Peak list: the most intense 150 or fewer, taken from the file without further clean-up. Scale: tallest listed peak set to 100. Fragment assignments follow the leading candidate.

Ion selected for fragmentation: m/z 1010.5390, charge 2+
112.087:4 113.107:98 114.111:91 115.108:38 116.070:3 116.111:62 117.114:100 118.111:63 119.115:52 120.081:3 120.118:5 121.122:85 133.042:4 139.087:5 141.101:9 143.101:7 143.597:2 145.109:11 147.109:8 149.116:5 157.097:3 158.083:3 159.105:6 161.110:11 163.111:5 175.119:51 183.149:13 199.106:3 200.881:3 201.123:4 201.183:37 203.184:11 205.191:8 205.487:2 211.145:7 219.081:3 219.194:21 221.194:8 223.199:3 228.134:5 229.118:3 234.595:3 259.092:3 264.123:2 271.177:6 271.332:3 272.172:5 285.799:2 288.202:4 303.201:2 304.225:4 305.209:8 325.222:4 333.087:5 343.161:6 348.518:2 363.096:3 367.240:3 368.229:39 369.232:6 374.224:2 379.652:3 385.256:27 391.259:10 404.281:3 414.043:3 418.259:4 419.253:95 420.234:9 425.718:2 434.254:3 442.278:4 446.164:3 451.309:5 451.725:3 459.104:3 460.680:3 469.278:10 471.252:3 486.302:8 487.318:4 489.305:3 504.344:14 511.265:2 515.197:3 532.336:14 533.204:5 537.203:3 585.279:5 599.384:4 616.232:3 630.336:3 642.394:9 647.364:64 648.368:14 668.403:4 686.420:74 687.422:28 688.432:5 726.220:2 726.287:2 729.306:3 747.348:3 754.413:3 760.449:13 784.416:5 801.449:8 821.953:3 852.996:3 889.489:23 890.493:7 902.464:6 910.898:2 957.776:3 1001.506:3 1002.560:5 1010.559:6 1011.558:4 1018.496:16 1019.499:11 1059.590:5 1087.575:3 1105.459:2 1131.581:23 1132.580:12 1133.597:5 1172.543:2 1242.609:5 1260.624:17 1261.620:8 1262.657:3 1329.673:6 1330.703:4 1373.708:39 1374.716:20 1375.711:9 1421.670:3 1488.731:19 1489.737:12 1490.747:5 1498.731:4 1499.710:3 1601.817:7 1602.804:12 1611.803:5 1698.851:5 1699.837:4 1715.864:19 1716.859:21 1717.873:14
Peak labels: Imm-R-17 (112.09); reporter (113.11); reporter (114.11); reporter (115.11); reporter (116.11); reporter (117.11); reporter (118.11); reporter (119.12); reporter (120.12); reporter (121.12); Imm-C(cam) (133.04); y_1 (175.12); int. PI-28 (183.15); int. TP (199.11); int. SL (201.12); int. PI (211.15); int. ID (229.12); y_2-17 (271.18); y_2 (288.20); cleaved tag (305.21); int. GC[Carbamidomethyl]D (333.09); int. C[Carbamidomethyl]DS (363.10); y_3-17 (368.23); y_3-17+i (369.23); y_3 (385.26); a_1 (391.26); b_1 (419.25); y_4-17 (469.28); y_4 (486.30); a_2 (504.34); b_2 (532.34); y_5 (599.38); b_3-17 (630.34); b_3 (647.36); b_3+i (648.37); y_6-18 (668.40); y_6 (686.42); y_6+i (687.42); b_4 (760.45); y_7-17 (784.42); y_7 (801.45); b_5 (889.49); b_5+i (890.49); y_9 (1018.50); y_9+i (1019.50); b_7 (1059.59); y_10 (1131.58); y_10+i (1132.58); y_11-18 (1242.61); y_11 (1260.62); y_11+i (1261.62); y_12 (1373.71); y_12+i (1374.72); y_12+2i (1375.71); b_10 (1421.67); y_13 (1488.73); y_13+i (1489.74); y_13+2i (1490.75); y_14 (1601.82)
Call: [iTRAQ8plex]-NIDIELGC[Carbamidomethyl]DSLTPIR
Confidence: very high, 99%
Alternative assignments: none in contention
Formula: C79[13C]7H146N23[15N]O29S; Matched intensity: 74%; Bonds covered: 14 of 14; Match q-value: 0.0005; Protein: NAD-dependent epimerase/dehydratase domain-containing protein (PTTT1_LOCUS6302, A0A8J9SP43); Location: 84-98; Stretches of unproven order: none

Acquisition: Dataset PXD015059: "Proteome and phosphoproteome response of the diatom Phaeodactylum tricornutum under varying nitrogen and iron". Source species: Phaeodactylum tricornutum. Sample details: material: cells. Proteolysis: trypsin. The instrument in this experiment was LTQ Orbitrap Velos.